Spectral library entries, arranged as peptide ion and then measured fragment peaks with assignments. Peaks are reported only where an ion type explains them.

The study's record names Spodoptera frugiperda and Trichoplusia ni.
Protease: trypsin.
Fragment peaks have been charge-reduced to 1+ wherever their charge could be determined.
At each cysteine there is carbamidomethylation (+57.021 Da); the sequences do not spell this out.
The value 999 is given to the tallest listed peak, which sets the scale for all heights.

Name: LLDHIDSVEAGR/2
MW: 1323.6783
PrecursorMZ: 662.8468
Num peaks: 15
199.180 157 a2+
225.099 40 internal DH-CO
251.149 51 internal HI
253.093 175 internal DH
303.177 134 y3+
366.177 54 internal LDH
479.263 150 b4+
540.756 55 y10-H2O++
606.305 51 y11++
618.323 178 y6+
733.345 738 y7+
846.433 606 y8+
983.496 325 y9+
1098.522 206 y10+
1324.684 999 prec+
Est. probability: 99%

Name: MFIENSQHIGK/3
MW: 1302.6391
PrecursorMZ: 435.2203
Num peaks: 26
120.081 453 F immonium
129.103 184 y1-H2O+
130.086 71 y1-NH3+
147.113 111 y1+
204.134 257 y2+
215.140 238 internal IE-CO
223.156 32 internal HI-CO
233.165 597 internal FI-CO
243.134 136 internal IE
251.122 999 a2+
251.150 113 internal HI
261.161 75 internal FI
279.116 160 b2+
317.217 169 y3+
353.155 63 internal SQH
454.278 256 y4+
456.734 58 y8++
467.204 115 internal NSQH
513.277 85 y9++
565.314 75 y5-NH3+
669.371 209 y6+
766.376 92 y7-NH3+
783.412 521 y7+
894.440 420 y8-H2O+
895.431 155 y8-NH3+
912.455 769 y8+
Est. probability: 99%

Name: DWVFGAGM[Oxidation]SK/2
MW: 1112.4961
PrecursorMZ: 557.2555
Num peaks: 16
120.081 297 F immonium
129.102 223 y1-H2O+
130.086 93 y1-NH3+
147.113 167 y1+
234.145 100 y2+
274.119 999 a2+
284.102 300 b2-H2O+
302.113 950 b2+
374.204 123 y4-CH4SO+
438.201 101 y4+
502.264 281 y6-CH4SO+
566.259 258 y6+
649.331 521 y7-CH4SO+
713.328 294 y7+
748.398 208 y8-CH4SO+
812.390 105 y8+
Est. probability: 99%

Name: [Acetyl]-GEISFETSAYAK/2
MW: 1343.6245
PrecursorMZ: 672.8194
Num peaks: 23
120.081 68 F immonium
129.102 30 y1-H2O+
130.086 29 y1-NH3+
136.076 34 Y immonium
147.113 113 y1+
201.123 69 y2-NH3+
207.114 36 internal SF-CO
218.150 111 y2+
229.082 286 b2+
235.109 30 internal SF
314.172 160 a3+
342.168 145 b3+
381.214 202 y3+
411.187 185 b4-H2O+
429.197 105 b4+
452.249 66 y4+
539.284 74 y5+
640.334 187 y6+
769.371 273 y7+
916.442 453 y8+
985.472 71 y9-H2O+
1003.472 999 y9+
1116.557 30 y10+
Est. probability: 99%